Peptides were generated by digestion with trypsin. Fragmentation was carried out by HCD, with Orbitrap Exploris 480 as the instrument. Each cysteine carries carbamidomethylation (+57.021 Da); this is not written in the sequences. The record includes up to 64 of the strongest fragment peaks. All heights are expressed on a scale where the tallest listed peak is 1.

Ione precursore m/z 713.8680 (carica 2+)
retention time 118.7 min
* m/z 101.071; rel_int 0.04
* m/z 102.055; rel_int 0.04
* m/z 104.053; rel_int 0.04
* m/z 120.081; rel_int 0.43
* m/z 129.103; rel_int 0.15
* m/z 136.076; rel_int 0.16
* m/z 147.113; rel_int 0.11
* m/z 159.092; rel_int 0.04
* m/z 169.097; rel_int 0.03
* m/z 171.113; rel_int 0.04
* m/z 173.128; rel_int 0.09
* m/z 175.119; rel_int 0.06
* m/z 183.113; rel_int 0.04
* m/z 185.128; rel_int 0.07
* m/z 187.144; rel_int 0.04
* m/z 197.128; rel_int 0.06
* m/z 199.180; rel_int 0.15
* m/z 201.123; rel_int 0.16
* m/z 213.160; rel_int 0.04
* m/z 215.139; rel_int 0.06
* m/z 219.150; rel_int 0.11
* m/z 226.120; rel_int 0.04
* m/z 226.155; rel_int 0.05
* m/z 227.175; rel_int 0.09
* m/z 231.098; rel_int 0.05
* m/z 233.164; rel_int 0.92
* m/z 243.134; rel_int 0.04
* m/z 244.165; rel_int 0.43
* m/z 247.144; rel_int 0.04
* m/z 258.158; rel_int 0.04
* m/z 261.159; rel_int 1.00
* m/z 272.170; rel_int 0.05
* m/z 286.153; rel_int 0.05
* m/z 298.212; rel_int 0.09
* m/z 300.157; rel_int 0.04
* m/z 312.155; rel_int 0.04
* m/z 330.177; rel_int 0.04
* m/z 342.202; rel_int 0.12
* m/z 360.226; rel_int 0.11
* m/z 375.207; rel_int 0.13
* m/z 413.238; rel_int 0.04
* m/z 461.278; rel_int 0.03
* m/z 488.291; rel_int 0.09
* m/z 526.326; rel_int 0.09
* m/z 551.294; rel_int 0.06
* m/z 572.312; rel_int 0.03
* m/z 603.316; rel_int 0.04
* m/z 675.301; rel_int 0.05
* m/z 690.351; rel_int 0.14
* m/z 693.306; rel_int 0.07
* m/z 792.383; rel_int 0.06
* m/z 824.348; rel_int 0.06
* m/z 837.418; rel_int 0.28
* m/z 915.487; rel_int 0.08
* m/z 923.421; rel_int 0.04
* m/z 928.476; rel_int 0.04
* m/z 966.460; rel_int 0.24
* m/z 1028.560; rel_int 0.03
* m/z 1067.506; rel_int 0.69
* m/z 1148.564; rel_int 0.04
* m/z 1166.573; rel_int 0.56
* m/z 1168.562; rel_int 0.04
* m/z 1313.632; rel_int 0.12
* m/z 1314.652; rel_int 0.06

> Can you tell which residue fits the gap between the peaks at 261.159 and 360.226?
A difference of 99.067 is observed; it matches valine (V), residue mass 99.068.

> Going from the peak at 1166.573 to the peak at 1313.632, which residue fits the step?
The gap amounts to 147.059; the matching residue is phenylalanine (F) at residue mass 147.068.

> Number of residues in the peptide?
12 amino acid residues.

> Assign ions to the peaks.
E immonium (102.06); M immonium (104.05); F immonium (120.08); y1-H2O (129.10); y1 (147.11); int. VT-CO (173.13); int. VT-H2O (183.11); int. VT (201.12); int. FV-CO (219.15); y2-H2O (226.16); int. TE (231.10); a2 (233.16); y2 (244.17); int. FV (247.14); b2 (261.16); b3 (360.23); y3 (375.21); b4 (461.28); y4 (488.29); b5-H2O (572.31); y5 (603.32); y6 (690.35); y7 (837.42); y8 (966.46); y9 (1067.51); y10-H2O (1148.56); y10 (1166.57); y11 (1313.63)

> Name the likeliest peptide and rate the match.
1. IFVTEFSDLMPK - confident

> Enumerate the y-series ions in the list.
y1, y2, y3, y4, y5, y6, y7, y8, y9, y10 and y11.

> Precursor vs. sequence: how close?
m/z calculated: 713.8680. Resulting error: 0.0 ppm.

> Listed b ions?
b2, b3 and b4.